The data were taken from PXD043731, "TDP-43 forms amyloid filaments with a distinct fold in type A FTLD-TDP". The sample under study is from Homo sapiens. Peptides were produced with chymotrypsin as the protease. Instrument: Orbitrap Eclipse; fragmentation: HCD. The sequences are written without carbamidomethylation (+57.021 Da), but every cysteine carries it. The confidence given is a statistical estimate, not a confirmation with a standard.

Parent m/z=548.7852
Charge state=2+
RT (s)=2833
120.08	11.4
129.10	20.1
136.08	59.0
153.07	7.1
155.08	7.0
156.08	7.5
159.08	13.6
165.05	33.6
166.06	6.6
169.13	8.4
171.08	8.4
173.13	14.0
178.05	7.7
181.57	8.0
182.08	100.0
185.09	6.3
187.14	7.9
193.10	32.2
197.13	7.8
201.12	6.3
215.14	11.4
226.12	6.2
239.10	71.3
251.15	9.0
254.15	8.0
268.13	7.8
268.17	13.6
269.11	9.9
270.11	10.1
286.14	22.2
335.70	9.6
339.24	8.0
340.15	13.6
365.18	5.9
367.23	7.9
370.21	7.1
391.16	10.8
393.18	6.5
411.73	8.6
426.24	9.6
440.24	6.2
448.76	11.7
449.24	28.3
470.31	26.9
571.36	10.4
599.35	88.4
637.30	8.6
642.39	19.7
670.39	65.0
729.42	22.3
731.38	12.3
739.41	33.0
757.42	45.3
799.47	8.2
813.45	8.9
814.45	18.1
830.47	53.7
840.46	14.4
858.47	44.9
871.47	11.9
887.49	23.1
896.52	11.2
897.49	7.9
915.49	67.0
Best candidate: RLSLEASTGY
Reliability: 0.99
Other possibilities: n/a
Formula: C47H77N13O17 | Explained intensity: 66% | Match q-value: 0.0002 | Protein match: Protein-glutamine gamma-glutamyltransferase 2 (TGM2, P21980) | Protein positions: 116-125 | Organism: Homo sapiens | Neutral mass: 1095.556 Da | Order not shown by the fragments: R1-L4
Ions assigned: immonium Y (136.08) | internal AS (159.08) | internal LS-CO (173.13) | y1 (182.08) | internal LS (201.12) | y2 (239.10) | b6²⁺ (335.70) | y3 (340.15) | b7-H2O²⁺ (370.21) | b9-H2O²⁺ (449.24) | b4 (470.31) | a5 (571.36) | b5 (599.35) | a6 (642.39) | b6 (670.39) | a7 (729.42) | b7-H2O (739.41) | b7 (757.42) | a8 (830.47) | b8-H2O (840.46) | b8 (858.47) | a9 (887.49) | b9 (915.49)